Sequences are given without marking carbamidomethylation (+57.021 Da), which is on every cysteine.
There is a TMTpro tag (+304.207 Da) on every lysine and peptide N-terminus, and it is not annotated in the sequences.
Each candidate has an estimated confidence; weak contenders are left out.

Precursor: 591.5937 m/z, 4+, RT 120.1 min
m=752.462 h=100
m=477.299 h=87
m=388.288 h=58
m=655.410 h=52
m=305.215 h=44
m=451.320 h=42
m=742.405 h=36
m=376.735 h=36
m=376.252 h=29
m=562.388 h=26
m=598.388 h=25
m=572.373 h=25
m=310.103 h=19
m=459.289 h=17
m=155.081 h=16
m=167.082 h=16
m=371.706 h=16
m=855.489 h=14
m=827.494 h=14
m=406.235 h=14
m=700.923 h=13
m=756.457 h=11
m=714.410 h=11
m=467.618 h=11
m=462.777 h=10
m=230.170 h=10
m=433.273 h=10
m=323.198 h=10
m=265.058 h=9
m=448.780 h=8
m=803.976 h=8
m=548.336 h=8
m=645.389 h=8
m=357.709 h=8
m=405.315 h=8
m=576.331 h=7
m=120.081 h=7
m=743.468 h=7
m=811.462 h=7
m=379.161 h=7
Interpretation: ATLPS[Phospho]PDKLPGFK
Conf.: highly likely
Runners-up: none in contention
Mods: phosphorylation on S5 | Molecular formula: C88[13C]21H179N18[15N]6O30P | Mass error: -1.1 ppm | Share of listed intensity explained: 65% | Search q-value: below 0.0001 | Organism: Homo sapiens | Precursor neutral mass: 2362.346 Da | Residues the ladder does not order: L3-K8
Annotated peaks: 451.32: y1, 598.39: y2, 655.41: y3, 752.46: y4, 376.74: y4++, 433.27: y5++, 376.25: b1, 477.30: b2, 459.29: b2-H2O, 572.37: b3-H2O, 756.46: b5-H3PO4, 700.92: b8-H3PO4++, 562.39: a3, 155.08: internal-PG, 265.06: internal-PS[Phospho], 548.34: internal-DK, 645.39: internal-PDK, 120.08: immonium F, 305.22: cleaved tag

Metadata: The sample was sourced from Homo sapiens. The sample: material: cortical organoids. The proteins were cleaved with trypsin. Acquisition: HCD on Orbitrap Fusion Lumos.